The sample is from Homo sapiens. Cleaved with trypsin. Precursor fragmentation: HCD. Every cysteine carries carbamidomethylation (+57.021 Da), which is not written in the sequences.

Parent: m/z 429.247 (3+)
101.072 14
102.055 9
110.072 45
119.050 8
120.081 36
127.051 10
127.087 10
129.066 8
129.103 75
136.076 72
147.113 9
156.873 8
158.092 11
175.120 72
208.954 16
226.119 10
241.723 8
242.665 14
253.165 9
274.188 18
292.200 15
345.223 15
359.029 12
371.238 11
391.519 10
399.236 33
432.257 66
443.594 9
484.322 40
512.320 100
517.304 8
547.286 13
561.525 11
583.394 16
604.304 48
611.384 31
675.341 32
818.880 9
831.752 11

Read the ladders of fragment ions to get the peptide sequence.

The precursor ion (m/z 429.247, charge 3+) has a neutral mass of 1284.719 Da.

y ladder, starting at 19.018 for water plus a proton, read from the C-terminus:
y1 175.120: +156.102 = R
y2 274.188: +99.068 = V
y3 345.223: +71.035 = A
y4 432.257: +87.034 = S
y5 547.286: +115.029 = D
y6 604.304: +57.018 = G
y7 675.341: +71.037 = A
From the last y ion to the intact peptide (MH+): 610.39 = a gap, not read here

With a proton (1.007) as the starting point, the b ladder from the N-terminus reads:
b ion 399.236: +398.229 = a gap, not read here
b ion 512.320: +113.084 = L/I
b ion 611.384: +99.064 = V

Putting the steps together: [398.229]LVAGDSAVR. This is not a full sequence. Any L could be I.

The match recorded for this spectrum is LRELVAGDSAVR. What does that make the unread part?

398.229 Da is LRE, whose residues add up to 398.228.
Peptide mass: 1284.715 Da (calculated).

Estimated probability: 0.99
Fragment annotation: 101.072: int(AG-CO), 102.055: imm E, 127.087: b2-NH3^2, 129.066: int(AG), 158.092: y1-NH3, 175.120: y1, 253.165: b2-NH3, 274.188: y2, 345.223: y3, 371.238: a3, 399.236: b3, 432.257: y4, 484.322: a4, 512.320: b4, 547.286: y5, 583.394: a5, 604.304: y6, 611.384: b5, 675.341: y7